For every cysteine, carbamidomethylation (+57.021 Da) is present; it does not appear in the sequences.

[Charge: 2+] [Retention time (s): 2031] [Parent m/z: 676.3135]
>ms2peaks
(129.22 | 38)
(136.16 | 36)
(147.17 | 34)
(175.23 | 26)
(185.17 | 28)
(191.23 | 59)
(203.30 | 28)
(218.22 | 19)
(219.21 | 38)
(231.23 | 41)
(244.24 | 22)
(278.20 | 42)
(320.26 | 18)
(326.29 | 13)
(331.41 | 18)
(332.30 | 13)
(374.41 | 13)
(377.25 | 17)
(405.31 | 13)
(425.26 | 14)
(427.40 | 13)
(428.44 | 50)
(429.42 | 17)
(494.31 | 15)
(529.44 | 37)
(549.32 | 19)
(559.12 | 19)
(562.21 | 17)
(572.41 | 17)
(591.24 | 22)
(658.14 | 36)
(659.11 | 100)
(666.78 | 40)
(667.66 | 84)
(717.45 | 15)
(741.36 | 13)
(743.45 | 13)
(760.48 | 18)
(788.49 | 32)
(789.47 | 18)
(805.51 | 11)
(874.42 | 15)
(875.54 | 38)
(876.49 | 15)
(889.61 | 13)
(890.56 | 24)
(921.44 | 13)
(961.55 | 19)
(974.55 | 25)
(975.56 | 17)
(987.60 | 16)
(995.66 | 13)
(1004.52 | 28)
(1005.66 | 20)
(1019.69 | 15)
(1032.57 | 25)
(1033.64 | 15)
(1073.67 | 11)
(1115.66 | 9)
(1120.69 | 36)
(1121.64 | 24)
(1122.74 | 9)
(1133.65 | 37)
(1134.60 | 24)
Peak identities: y1 (147.17), y2 (218.22), y3 (331.41), y4 (428.44), y5 (529.44), y7 (760.48), y8 (875.54), y9 (1004.52), y10 (1133.65), b2 (219.21), y1-H2O (129.22), y7-NH3 (743.45), a2 (191.23), a3 (320.26), prec-H2O^2 (667.66), y4 13C (429.42), y8 13C (876.49), y9 13C (1005.66)
Possible sequences:
1) AFEEDCATPIAK (confidence 99%)
Calculated monoisotopic mass: 1350.6126 Da
Share of listed intensity explained: 36%
Cleavages seen: 9 of 11
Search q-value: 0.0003

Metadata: Sample organism: Arabidopsis thaliana. Sample details: material: seedlings; time: 10 days old. Digestion of the proteins employed trypsin. Instrument used: Orbitrap Fusion. Fragment masses are of low resolution, good to about 0.5 m/z.